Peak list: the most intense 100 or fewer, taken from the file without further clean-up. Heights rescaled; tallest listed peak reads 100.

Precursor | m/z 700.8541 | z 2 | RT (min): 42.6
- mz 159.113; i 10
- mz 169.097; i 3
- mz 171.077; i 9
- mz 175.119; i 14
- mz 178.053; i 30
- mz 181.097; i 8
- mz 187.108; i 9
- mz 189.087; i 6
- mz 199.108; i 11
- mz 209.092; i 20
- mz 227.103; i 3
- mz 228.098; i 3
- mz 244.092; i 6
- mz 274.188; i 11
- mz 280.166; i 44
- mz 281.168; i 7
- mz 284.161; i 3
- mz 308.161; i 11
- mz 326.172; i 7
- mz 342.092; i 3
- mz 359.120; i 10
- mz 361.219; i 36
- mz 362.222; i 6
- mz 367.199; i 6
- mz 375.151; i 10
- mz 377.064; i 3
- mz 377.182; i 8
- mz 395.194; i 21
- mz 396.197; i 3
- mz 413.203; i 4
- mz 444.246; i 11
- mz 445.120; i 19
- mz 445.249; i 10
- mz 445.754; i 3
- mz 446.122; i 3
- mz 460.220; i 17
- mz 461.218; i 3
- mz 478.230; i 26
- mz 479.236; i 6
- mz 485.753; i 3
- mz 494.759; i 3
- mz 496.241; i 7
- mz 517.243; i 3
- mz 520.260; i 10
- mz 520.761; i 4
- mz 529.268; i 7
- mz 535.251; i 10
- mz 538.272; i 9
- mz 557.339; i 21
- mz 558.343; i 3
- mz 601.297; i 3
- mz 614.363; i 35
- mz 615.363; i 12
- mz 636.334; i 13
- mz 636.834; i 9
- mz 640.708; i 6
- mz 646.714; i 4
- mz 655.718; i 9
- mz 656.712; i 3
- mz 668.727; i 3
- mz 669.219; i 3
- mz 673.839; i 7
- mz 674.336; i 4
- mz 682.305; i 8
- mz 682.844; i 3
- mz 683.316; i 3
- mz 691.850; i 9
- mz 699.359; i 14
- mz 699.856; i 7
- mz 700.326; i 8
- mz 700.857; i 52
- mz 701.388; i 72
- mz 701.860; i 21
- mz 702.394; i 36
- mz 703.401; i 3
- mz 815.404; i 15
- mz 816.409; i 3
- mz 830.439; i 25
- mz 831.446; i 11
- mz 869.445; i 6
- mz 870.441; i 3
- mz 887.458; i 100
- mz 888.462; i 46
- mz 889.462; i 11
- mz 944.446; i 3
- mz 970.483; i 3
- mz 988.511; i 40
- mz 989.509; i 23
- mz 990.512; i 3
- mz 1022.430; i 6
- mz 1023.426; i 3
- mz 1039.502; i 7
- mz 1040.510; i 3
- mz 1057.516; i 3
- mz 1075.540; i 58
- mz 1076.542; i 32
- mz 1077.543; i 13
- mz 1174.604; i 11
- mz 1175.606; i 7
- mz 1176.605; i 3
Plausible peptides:
1. EPVSTGESGPVSVR 0.99
Theoretical neutral mass: 1399.6943 Da; Share of listed intensity explained: 61%; Bonds covered: 11 of 13; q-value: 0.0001; Protein match: G protein-regulated inducer of neurite outgrowth 1 (Gprin1, A0A8I6AJM0); Location: 298-311; Protein's organism: Rattus norvegicus; Observed mass: 1399.694 Da
Matched peaks: [(175.119, "y1"), (274.188, "y2"), (361.219, "y3"), (557.339, "y5"), (614.363, "y6"), (830.439, "y8"), (887.458, "y9"), (988.511, "y10"), (494.759, "y10++"), (1075.540, "y11"), (538.272, "y11++"), (1174.604, "y12"), (636.334, "y13++"), (227.103, "b2"), (326.172, "b3"), (413.203, "b4"), (869.445, "y9-H2O"), (485.753, "y10-H2O++"), (529.268, "y11-H2O++"), (209.092, "b2-H2O"), (308.161, "b3-H2O"), (395.194, "b4-H2O"), (496.241, "b5-H2O"), (682.305, "b7-H2O"), (199.108, "a2"), (691.850, "p-H2O++"), (700.857, "p++"), (159.113, "int VS-CO"), (169.097, "int VS-H2O"), (171.077, "int ST-H2O"), (187.108, "int VS"), (189.087, "int ST"), (284.161, "int PVS"), (375.151, "int STGE"), (362.222, "y3 isotope"), (396.197, "b4-H2O isotope"), (558.343, "y5 isotope"), (615.363, "y6 isotope"), (636.834, "y13++ isotope"), (831.446, "y8 isotope"), (870.441, "y9-H2O isotope"), (888.462, "y9 isotope"), (889.462, "y9 2nd isotope"), (989.509, "y10 isotope"), (990.512, "y10 2nd isotope"), (1076.542, "y11 isotope"), (1077.543, "y11 2nd isotope"), (1175.606, "y12 isotope"), (1176.605, "y12 2nd isotope")]

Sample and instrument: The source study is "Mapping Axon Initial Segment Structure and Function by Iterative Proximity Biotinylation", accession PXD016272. The sample is from Rattus norvegicus. Experimental condition: strain: Sprague-Dawley; material: primary hippocampal neurons; extract: streptavidin pull-down of biotinylated proteins. The enzyme used for digestion was trypsin. Precursor fragmentation: HCD.